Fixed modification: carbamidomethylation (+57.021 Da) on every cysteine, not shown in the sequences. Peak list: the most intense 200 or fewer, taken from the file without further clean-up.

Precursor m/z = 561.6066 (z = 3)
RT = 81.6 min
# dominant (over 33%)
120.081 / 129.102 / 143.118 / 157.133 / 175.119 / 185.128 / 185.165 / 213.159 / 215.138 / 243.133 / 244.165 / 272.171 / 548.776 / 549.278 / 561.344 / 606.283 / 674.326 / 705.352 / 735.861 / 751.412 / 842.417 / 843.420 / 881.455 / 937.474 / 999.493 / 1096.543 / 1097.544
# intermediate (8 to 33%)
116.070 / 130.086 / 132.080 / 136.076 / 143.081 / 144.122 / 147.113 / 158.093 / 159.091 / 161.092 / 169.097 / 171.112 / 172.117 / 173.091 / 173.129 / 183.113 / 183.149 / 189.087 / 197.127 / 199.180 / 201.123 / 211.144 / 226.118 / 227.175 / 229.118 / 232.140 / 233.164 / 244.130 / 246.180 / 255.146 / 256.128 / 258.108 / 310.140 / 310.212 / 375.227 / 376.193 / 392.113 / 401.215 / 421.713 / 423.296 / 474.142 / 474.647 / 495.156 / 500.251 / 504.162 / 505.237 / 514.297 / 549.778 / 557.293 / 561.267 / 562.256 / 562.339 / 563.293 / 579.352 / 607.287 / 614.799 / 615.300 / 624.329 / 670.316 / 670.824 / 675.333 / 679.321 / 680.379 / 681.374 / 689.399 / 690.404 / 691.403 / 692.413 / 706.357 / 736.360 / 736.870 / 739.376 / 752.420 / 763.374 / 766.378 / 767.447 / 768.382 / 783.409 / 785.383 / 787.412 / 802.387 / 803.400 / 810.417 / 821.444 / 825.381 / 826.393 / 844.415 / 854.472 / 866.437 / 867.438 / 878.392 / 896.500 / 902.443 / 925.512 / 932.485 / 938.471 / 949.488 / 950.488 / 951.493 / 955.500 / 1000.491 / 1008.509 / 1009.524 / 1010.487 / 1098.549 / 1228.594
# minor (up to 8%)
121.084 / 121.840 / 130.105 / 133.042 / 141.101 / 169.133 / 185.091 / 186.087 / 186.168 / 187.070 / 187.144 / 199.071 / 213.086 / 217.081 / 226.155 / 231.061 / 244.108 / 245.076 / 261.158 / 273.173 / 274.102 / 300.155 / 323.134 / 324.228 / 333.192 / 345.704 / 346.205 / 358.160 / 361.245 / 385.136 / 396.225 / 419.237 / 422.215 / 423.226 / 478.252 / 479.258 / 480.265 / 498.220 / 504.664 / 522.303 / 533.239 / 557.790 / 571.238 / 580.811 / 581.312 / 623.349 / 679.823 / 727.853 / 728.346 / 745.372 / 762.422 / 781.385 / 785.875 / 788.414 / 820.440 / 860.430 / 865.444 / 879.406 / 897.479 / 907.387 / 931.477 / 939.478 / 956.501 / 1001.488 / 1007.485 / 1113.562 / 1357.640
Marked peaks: 1096.543 = y9; 272.171 = y2; 548.776 = y9^2; 1097.544 = y9 iso1; 549.278 = y9^2 iso1; 999.493 = y8; 175.119 = y1; 674.326 = y5; 201.123 = a2; 787.412 = y6; 229.118 = b2; 1098.549 = y9 iso2; 514.297 = y4; 878.392 = b8-18; 1000.491 = y8 iso1; 675.333 = y5 iso1; 549.778 = y9^2 iso2; 158.093 = y1-17; 500.251 = y8^2; 401.215 = y3; 310.140 = int(PPD); 902.443 = y7; 255.146 = y2-17; 788.414 = y6 iso1; 273.173 = y2 iso1; 133.042 = immonium C(cam); 1001.488 = y8 iso2; 423.226 = int(PPDI); 727.853 = y12^2
Assignment: LDDDKPPDICLEPR
Probability correct: 0.99
Alternatives: none
PTMs: only the fixed ones
Monoisotopic mass: 1681.7981 Da
Share of listed intensity explained: 21%
Protein's organism: Mus musculus

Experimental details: Organism of origin: Mus musculus. The sample: genotype: wild type. The proteins underwent trypsin digestion. Fragmentation: HCD; instrument: Q Exactive Plus.